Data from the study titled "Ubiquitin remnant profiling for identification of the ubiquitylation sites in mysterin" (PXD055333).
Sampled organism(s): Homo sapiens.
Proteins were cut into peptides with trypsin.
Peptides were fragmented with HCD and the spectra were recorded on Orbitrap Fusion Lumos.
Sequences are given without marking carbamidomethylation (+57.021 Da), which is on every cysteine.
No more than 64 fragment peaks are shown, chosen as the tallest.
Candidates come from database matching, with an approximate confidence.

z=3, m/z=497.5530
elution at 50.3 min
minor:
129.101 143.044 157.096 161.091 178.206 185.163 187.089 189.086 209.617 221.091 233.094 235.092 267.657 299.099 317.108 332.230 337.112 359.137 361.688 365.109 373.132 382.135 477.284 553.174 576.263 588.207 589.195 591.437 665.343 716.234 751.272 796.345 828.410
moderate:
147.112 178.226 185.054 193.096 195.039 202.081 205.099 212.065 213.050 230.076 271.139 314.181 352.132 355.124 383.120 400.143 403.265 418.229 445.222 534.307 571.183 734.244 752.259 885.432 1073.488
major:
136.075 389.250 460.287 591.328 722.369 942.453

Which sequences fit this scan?
DNSTMGYMMAK[+114.0429]K
Conf.: 95%

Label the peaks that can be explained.
129.101 [y1-H2O] | 136.075 [imm(Y)] | 147.112 [y1] | 161.091 [int(ST-CO)] | 189.086 [int(ST)] | 193.096 [int(GY-CO)] | 202.081 [a2] | 205.099 [int(TM-CO)] | 212.065 [b2-H2O] | 213.050 [b2-NH3] | 221.091 [int(GY)] | 230.076 [b2] | 233.094 [int(TM)] | 299.099 [b3-H2O] | 314.181 [int(AK[+114.0429])] | 317.108 [b3] | 352.132 [int(MGY)] | 361.688 [y5++] | 389.250 [y2] | 400.143 [b4-H2O] | 445.222 [int(MAK[+114.0429])] | 460.287 [y3] | 576.263 [int(MMAK[+114.0429])] | 588.207 [b6-H2O] | 589.195 [b6-NH3] | 591.328 [y4] | 722.369 [y5] | 751.272 [b7-H2O] | 752.259 [b7-NH3] | 885.432 [y6] | 942.453 [y7] | 1073.488 [y8]

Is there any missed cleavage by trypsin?
Missed sites: 0.